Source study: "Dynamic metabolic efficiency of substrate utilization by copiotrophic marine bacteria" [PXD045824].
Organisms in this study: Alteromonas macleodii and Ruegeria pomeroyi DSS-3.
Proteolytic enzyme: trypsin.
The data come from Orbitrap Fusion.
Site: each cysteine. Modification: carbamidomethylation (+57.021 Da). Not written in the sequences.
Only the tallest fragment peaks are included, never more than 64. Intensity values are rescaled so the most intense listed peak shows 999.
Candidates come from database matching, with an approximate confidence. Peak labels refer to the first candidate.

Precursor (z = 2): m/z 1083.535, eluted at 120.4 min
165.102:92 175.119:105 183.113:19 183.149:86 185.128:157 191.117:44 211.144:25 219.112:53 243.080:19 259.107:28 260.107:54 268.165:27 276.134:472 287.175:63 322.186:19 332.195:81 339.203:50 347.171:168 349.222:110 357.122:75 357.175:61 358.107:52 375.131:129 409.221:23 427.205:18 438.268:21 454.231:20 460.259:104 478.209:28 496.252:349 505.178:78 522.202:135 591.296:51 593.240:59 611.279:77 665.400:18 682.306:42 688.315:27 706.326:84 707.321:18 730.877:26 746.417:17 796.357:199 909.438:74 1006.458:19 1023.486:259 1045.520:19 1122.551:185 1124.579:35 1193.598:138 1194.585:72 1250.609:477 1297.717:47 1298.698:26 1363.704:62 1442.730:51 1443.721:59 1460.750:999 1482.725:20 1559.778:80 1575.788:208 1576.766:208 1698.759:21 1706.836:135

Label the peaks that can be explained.
y1 at 175.119, int PI-CO at 183.149, b2 at 185.128, int AF-CO at 191.117, int PI at 211.144, int AF at 219.112, int QM at 260.107, int PIG at 268.165, int FQ at 276.134, y2 at 322.186, b3 at 332.195, int PIGA at 339.203, int AFQ at 347.171, int QMD at 375.131, y3 at 409.221, int PIGAV at 438.268, b4 at 460.259, int AFQM at 478.209, y4 at 496.252, int FQMD at 522.202, b5 at 591.296, y5 at 611.279, y6 at 682.306, b6-H2O at 688.315, b6 at 706.326, y14²⁺ at 730.877, y7 at 796.357, y8 at 909.438, y9-NH3 at 1006.458, y9 at 1023.486, y10 at 1122.551, y11 at 1193.598, y12 at 1250.609, y13 at 1363.704, y14-H2O at 1442.730, y14-NH3 at 1443.721, y14 at 1460.750, y15 at 1575.788, y16 at 1706.836

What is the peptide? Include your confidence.
IAFQMDPIGAVNINADSSFR
Estimated confidence: confident, 99%

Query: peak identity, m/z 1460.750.
The peak at m/z 1460.750 is assigned to y14, which represents the last 14 residues (PIGAVNINADSSFR), charge 1+.

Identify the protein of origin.
Glutathione synthetase (gshB, Q5LWE1, Ruegeria pomeroyi), residues 3 to 22.

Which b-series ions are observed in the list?
b2, b3, b4, b5 and b6.

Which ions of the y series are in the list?
y1, y2, y3, y4, y5, y6, y7, y8, y9, y10, y11, y12, y13, y14, y15 and y16.